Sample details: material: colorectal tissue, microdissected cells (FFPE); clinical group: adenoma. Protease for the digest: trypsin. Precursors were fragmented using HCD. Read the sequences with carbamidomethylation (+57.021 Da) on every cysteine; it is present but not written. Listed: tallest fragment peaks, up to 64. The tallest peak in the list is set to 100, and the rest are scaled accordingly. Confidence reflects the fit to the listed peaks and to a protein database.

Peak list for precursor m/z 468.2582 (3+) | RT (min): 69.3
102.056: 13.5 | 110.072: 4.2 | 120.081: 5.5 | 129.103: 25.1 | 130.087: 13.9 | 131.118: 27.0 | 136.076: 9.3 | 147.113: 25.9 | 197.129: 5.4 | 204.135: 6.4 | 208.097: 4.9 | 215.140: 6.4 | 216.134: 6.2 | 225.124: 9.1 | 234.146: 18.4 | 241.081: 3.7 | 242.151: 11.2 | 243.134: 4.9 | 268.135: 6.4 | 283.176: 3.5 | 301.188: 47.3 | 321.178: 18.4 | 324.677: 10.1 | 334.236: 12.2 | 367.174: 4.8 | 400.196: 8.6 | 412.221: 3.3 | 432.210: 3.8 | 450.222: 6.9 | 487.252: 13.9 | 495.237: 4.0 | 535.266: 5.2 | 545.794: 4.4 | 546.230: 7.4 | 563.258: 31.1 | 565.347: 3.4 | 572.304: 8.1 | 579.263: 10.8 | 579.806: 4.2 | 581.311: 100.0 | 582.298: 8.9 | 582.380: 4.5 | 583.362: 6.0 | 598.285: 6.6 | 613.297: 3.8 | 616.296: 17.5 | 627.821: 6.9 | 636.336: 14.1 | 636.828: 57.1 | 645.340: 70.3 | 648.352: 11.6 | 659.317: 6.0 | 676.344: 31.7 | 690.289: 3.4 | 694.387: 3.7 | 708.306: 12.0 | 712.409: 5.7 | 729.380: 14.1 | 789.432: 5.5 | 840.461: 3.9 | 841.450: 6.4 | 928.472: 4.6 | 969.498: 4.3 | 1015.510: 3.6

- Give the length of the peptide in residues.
  12 residues in total.

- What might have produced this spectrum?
  1. LQARLLEEESSK, 0.99

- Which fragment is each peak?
  immonium E at 102.056 | y1-H2O at 129.103 | y1-NH3 at 130.087 | y1 at 147.113 | internal LE-CO at 215.140 | y2-H2O at 216.134 | b2-NH3 at 225.124 | y2 at 234.146 | b2 at 242.151 | internal LE at 243.134 | b5-NH3++ at 283.176 | y3 at 321.178 | y4-H2O at 432.210 | y4 at 450.222 | y9++ at 545.794 | b5-NH3 at 565.347 | y10-H2O++ at 572.304 | y5 at 579.263 | y10++ at 581.311 | b5 at 582.380 | y11-H2O++ at 636.336 | y11-NH3++ at 636.828 | y11++ at 645.340 | y6-H2O at 690.289 | y6 at 708.306

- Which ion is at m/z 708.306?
  It is y6 at m/z 708.306: the last 6 residues (EEESSK), charge 1+.

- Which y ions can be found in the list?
  y1, y2, y3, y4, y5, y6, y9, y10 and y11.

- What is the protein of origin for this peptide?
  Switch-associated protein 70 (SWAP70, Q9UH65), residues 449 to 460.

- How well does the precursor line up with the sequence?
  Theoretical m/z = 468.2561, thus error = +4.6 ppm.